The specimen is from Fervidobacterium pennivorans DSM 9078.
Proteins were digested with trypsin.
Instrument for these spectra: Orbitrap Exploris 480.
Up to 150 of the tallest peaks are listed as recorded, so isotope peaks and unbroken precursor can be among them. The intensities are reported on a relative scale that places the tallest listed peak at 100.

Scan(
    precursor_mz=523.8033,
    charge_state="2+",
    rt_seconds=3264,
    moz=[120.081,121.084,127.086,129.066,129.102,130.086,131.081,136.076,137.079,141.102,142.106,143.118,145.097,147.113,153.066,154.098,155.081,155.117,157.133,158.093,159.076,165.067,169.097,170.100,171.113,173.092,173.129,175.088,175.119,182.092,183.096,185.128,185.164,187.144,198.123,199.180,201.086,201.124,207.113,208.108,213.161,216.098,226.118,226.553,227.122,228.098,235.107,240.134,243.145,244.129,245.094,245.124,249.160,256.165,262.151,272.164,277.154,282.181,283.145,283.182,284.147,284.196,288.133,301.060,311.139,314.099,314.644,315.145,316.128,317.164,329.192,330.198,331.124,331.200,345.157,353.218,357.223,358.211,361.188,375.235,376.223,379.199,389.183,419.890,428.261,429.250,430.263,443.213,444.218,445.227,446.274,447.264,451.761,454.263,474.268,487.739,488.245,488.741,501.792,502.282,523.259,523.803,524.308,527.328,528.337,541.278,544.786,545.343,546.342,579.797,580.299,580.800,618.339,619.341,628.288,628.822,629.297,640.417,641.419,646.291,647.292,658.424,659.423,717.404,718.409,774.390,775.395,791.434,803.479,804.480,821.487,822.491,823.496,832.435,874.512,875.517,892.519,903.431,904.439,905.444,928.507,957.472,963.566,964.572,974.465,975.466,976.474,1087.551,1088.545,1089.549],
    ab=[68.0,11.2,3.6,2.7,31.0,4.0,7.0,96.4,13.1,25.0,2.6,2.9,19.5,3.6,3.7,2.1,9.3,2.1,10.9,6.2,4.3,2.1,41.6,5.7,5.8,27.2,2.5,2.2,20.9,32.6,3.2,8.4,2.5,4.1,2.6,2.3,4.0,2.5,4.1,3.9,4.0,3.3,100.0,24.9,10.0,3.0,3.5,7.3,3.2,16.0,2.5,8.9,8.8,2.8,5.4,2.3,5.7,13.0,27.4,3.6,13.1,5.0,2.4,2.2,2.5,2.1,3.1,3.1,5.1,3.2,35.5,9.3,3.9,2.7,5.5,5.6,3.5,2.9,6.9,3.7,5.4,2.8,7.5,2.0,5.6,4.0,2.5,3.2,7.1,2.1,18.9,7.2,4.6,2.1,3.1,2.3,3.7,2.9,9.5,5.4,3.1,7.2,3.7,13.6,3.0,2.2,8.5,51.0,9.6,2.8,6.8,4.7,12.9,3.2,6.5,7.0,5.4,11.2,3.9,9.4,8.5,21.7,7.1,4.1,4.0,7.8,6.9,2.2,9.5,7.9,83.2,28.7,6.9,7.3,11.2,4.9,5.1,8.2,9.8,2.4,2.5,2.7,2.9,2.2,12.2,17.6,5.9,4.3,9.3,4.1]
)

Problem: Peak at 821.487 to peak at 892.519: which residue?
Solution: Observed difference: 71.032. Matching residue: alanine (A). Residue mass: 71.037.

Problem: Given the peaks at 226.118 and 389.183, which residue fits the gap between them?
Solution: gap=163.065; residue=tyrosine (Y); residue mass=163.063

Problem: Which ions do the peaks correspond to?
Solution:
mz,ion
175.119,y(1) +R
262.151,y(2) +S
375.235,y(3) +I
446.274,y(4) +A
545.343,y(5) +V
658.424,y(6) +I
821.487,y(7) +Y
892.519,y(8) +A
963.566,y(9) +A
155.081,b(2) +T(-18.01)A
226.118,b(3) +A
389.183,b(4) +Y
158.093,y(1)-NH3
245.124,y(2)-NH3
357.223,y(3)-H2O
358.211,y(3)-NH3
428.261,y(4)-H2O
429.250,y(4)-NH3
527.328,y(5)-H2O
640.417,y(6)-H2O
803.479,y(7)-H2O
874.512,y(8)-H2O
208.108,b(3)-H2O
127.086,a(2)
198.123,a(3)
361.188,a(4)
523.803,precursor++
143.118,internal VA-CO
157.133,internal AI-CO
171.113,internal VA
173.129,internal IS-CO
185.128,internal AI
185.164,internal IV-CO
201.124,internal IS
207.113,internal AY-CO
213.161,internal IV
235.107,internal AY
249.160,internal YI-CO
277.154,internal YI
284.196,internal IVA
376.223,internal YIV
447.264,internal AYIV
136.076,imm(Y)
137.079,imm(Y) isotope
227.122,b(3) isotope
524.308,precursor++ isotope
528.337,y(5)-H2O isotope
546.342,y(5) isotope
641.419,y(6)-H2O isotope
659.423,y(6) isotope
804.480,y(7)-H2O isotope
822.491,y(7) isotope
823.496,y(7) 2nd isotope
875.517,y(8)-H2O isotope
964.572,y(9) isotope

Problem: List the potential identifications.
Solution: T(-18.01)AAYIVAISR (confidence 0.85)

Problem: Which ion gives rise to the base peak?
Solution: That's b(3) at m/z 226.118, in other words the first 3 residues (TAA), charge 1+.